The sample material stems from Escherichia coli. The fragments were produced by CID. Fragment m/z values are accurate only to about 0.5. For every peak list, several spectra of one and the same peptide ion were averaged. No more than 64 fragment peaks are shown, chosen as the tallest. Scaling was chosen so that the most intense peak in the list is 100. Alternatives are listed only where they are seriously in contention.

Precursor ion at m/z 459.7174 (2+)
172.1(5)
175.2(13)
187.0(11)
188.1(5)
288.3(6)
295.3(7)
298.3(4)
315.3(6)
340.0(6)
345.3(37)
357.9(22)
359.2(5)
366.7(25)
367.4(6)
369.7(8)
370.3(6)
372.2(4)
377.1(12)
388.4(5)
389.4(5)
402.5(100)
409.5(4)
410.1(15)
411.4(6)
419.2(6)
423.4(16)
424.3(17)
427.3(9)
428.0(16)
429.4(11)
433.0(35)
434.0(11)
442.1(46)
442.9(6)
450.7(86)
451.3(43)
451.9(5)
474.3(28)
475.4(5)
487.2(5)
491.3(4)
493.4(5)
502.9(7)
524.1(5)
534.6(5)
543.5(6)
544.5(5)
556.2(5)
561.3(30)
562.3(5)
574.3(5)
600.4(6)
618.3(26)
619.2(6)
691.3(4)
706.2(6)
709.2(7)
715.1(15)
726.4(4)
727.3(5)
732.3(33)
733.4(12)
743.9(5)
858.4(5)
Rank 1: ADNGSEGLR
Estimated confidence: 0.99
Modifications: none
Chemical formula: C35H59N13O16
Share of listed intensity explained: 47%
Backbone bonds with an ion: 8 of 8
Organism: Escherichia coli
Residues whose order the peaks leave open: none
Peak labels: 450.7 precursor-18^2; 345.3 y3; 732.3 y7; 561.3 y5; 474.3 y4; 618.3 y6; 366.7 y7^2; 357.9 y7-18^2 or b4; 424.3 y8^2; 428.0 b5-17; 175.2 y1; 733.4 y7 iso1; 187.0 b2; 427.3 b5-18; 600.4 y6-18; 619.2 y6 iso1; 288.3 y2; 556.2 b6-18; 727.3 b8-17; 574.3 b6; 562.3 y5 iso1; 475.4 y4 iso1; 726.4 b8-18